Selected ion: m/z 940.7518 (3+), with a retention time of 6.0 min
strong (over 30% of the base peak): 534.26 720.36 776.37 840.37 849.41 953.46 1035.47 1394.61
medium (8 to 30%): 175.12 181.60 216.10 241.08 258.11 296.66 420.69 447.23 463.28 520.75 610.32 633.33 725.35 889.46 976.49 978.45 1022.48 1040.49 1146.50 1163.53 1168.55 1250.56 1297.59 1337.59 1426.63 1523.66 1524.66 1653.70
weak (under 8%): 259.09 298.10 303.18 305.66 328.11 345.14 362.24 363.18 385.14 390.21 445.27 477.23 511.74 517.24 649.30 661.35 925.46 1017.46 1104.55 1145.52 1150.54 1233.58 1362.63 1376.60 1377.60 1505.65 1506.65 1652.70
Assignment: [TMTpro]-GTM[Oxidation]DDISQEEGSSQGEESVSGSQR
Probability: 99%
Chemical formula: C103[13C]7H179N31[15N]2O51S
Calculated monoisotopic mass: 2819.2324 Da
Precursor mass error: +0.4 ppm
Matched intensity: 90%
Bonds covered: 23 of 23
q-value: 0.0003
Organism: Mus musculus
Annotation:
  175.12 y1
  216.10 int. SQ
  241.08 int. EE-H2O
  258.11 int. QE
  259.09 int. EE
  303.18 y2
  345.14 int. SQE
  362.24 b1
  390.21 y3
  445.27 b2-H2O
  447.23 y4
  463.28 b2
  517.24 y5-NH3
  534.26 y5
  610.32 b3
  633.33 y6
  661.35 b4-CH4SO
  720.36 y7
  725.35 b4
  776.37 b5-CH4SO
  840.37 b5
  849.41 y8
  889.46 b6-CH4SO
  925.46 a6
  953.46 b6
  976.49 b7-CH4SO
  978.45 y9
  1017.46 y10-H2O
  1022.48 b7-H2O
  1035.47 y10
  1040.49 b7
  1104.55 b8-CH4SO
  1145.52 y11-H2O
  1146.50 y11-NH3
  1150.54 b8-H2O
  1163.53 y11
  1168.55 b8
  1250.56 y12
  1297.59 b9
  1337.59 y13
  1362.63 b10-CH4SO
  1376.60 y14-H2O
  1377.60 y14-NH3
  1394.61 y14
  1426.63 b10
  1505.65 y15-H2O
  1506.65 y15-H2O M+1
  1523.66 y15
  1524.66 y15 M+1
  1652.70 y16
  1653.70 y16 M+1

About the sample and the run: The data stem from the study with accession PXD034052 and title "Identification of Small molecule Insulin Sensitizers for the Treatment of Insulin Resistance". The sample was taken from Mus musculus. Proteins were cut into peptides with trypsin. For these measurements the instrument was Orbitrap Eclipse and fragmentation was done by HCD.